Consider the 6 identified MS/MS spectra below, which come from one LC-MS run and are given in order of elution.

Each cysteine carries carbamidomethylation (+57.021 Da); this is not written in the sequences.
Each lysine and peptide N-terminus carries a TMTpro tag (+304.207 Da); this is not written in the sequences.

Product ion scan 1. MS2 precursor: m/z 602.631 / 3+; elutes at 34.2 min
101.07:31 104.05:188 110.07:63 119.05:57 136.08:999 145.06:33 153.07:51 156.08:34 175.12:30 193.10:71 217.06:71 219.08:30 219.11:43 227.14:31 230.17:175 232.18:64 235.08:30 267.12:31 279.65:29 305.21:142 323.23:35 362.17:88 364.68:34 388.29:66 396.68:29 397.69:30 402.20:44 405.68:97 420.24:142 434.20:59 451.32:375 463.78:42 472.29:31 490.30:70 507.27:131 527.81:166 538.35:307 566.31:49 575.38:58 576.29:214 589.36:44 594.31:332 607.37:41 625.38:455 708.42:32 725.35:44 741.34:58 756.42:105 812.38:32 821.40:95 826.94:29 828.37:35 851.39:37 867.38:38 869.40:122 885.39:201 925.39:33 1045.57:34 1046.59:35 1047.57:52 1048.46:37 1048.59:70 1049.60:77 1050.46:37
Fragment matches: 451.32 = y1 +K, 538.35 = y2 +S, 625.38 = y3 +S, 756.42 = y4 +M, 420.24 = b1 +D, 507.27 = b2 +S, 594.31 = b3 +S, 741.34 = b4 +M(ox), 828.37 = b5 +S, 885.39 = b6 +G, 1048.46 = b7 +Y, 607.37 = y3-H2O, 576.29 = b3-H2O, 821.40 = b6-CH4SO, 867.38 = b6-H2O, 566.31 = a3, 145.06 = internal SG, 217.06 = internal SM(ox)-H2O, 219.08 = internal MS, 235.08 = internal SM(ox), 104.05 = imm. M, 136.08 = imm. Y, 305.21 = intact tag
ID: DSSM(ox)SGYMSSK selected as M+2, 0.98

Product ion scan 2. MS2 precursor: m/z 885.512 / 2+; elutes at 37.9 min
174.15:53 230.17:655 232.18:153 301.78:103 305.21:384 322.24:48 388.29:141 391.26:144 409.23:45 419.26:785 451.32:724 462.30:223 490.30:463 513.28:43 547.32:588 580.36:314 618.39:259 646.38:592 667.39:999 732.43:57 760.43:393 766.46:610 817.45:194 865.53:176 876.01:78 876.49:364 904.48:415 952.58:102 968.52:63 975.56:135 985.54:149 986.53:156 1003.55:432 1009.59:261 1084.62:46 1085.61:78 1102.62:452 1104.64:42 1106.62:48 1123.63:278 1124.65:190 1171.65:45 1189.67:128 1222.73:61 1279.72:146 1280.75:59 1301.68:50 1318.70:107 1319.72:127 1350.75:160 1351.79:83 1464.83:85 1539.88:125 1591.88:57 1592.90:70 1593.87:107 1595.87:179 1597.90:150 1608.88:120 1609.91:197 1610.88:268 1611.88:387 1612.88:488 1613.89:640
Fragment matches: 451.32 = y1 +K, 580.36 = y2 +E, 667.39 = y3 +S, 766.46 = y4 +V, 865.53 = y5 +V, 1009.59 = y7 +GS, 1123.63 = y8 +N, 1279.72 = y10 +GV, 1350.75 = y11 +A, 419.26 = b1 +N, 490.30 = b2 +A, 547.32 = b3 +G, 646.38 = b4 +V, 760.43 = b5 +N, 817.45 = b6 +G, 904.48 = b7 +S, 1003.55 = b8 +V, 1102.62 = b9 +V, 1318.70 = b11 +SE, 985.54 = b8-H2O, 391.26 = a1, 462.30 = a2, 618.39 = a4, 732.43 = a5, 975.56 = a8, 876.49 = precursor-NH3++, 305.21 = intact tag
ID: NAGVNGSVVSEK selected as M+1, 0.99

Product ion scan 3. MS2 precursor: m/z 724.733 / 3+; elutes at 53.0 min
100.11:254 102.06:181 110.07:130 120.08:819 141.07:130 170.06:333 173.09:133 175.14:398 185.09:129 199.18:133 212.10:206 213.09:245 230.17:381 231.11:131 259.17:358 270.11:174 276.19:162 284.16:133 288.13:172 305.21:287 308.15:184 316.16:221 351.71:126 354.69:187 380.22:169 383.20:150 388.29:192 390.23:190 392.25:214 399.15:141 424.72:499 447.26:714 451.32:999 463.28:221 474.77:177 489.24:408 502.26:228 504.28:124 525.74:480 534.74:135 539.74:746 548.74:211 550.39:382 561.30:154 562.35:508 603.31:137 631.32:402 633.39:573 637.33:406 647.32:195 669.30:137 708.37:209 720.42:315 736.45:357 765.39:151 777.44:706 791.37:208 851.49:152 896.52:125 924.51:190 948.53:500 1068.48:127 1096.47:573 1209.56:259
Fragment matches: 451.32 = y1 +K, 550.39 = y2 +V, 736.45 = y4 +GE, 851.49 = y5 +N(deam), 948.53 = y6 +P, 474.77 = y6++, 463.28 = b2 +GT, 562.35 = b3 +V, 633.39 = b4 +A, 720.42 = b5 +S, 777.44 = b6 +G, 924.51 = b7 +F, 896.52 = a7, 270.11 = internal PN(deam)G, 399.15 = internal PN(deam)GE, 102.06 = imm. E, 120.08 = imm. F, 305.21 = intact tag
ID: GTVASGFTAQPN(deam)GEVK, 0.90

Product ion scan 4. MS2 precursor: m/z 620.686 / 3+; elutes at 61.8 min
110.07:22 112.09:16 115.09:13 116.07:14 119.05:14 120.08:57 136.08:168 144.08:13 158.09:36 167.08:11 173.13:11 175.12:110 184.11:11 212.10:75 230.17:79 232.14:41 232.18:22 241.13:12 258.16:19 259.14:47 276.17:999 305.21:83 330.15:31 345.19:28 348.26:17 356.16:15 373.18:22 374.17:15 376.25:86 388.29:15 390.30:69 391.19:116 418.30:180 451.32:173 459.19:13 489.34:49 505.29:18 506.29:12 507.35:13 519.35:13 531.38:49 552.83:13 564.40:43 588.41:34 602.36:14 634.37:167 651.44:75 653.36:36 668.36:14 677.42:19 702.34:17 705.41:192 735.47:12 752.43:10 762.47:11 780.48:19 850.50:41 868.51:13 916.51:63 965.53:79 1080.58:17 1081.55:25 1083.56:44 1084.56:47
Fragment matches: 451.32 = y1 +K, 564.40 = y2 +L, 651.44 = y3 +S, 780.48 = y4 +E, 418.30 = b1 +L, 519.35 = b2 +T, 634.37 = b3 +D, 705.41 = b4 +A, 916.51 = b6 +PN, 762.47 = y4-H2O, 390.30 = a1, 677.42 = a4, 136.08 = imm. Y, 305.21 = intact tag
ID: LTDAPNYESLK selected as M+1, 0.99

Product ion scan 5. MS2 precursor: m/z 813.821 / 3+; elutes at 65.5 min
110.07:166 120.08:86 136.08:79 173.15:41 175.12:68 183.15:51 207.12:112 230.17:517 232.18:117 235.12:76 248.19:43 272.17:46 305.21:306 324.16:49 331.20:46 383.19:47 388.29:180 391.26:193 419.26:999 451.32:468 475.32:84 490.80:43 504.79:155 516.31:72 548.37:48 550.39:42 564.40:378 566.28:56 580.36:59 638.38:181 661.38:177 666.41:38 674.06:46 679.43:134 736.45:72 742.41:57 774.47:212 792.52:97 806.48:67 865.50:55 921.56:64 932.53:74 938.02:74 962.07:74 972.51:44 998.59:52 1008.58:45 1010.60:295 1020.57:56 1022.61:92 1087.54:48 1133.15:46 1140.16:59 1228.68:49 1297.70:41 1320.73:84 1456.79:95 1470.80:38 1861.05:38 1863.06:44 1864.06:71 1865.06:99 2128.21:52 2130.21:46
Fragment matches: 451.32 = y1 +K, 564.40 = y2 +L, 679.43 = y3 +D, 792.52 = y4 +L, 921.56 = y5 +E, 1022.61 = y6 +T, 962.07 = y11++, 1010.60 = y12++ +P, 674.06 = y12+++, 419.26 = b1 +N, 516.31 = b2 +P, 742.41 = b4 +PE, 938.02 = b11++, 391.26 = a1, 324.16 = internal PPE, 566.28 = internal PPELE, 998.59 = internal PPELEK, 305.21 = intact tag
ID: NPPELEKTELDLK selected as M+1, 0.99

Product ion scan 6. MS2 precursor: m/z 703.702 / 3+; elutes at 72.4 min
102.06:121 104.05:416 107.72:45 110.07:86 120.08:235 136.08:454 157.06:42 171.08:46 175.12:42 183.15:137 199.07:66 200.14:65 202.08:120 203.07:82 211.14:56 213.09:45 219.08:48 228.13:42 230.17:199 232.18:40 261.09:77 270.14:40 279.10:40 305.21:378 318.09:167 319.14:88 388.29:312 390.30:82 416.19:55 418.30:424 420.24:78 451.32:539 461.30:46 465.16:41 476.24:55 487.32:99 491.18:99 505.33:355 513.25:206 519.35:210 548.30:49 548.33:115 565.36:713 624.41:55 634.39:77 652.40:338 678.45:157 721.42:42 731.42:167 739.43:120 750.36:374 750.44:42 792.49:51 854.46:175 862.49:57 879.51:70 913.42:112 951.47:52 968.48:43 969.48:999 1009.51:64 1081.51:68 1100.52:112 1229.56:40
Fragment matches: 451.32 = y1 +K, 565.36 = y2 +N, 678.45 = y3 +L, 792.49 = y4 +N, 879.51 = y5 +S, 418.30 = b1 +L, 505.33 = b2 +S, 652.40 = b3 +F, 739.43 = b4 +S, 854.46 = b5 +D, 969.48 = b6 +D, 1100.52 = b7 +M, 1229.56 = b8 +E, 548.33 = y2-NH3, 862.49 = y5-NH3, 487.32 = b2-H2O, 634.39 = b3-H2O, 721.42 = b4-H2O, 951.47 = b6-H2O, 390.30 = a1, 624.41 = a3, 200.14 = internal NL-CO, 202.08 = internal SN, 203.07 = internal SD, 228.13 = internal NL, 261.09 = internal ME, 318.09 = internal SDD, 465.16 = internal FSDD, 102.06 = imm. E, 104.05 = imm. M, 120.08 = imm. F, 305.21 = intact tag
ID: LSFSDDMESNLNK selected as M+1, 0.99

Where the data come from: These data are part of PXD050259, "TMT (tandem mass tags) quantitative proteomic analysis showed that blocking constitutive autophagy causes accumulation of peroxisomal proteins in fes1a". Sample: Arabidopsis thaliana. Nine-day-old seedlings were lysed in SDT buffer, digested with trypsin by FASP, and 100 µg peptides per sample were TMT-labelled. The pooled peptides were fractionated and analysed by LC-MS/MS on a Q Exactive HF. The sample: material: seedlings; medium: MS solid medium. The proteins were cleaved with trypsin. Which instrument and fragmentation? Q Exactive HF and HCD.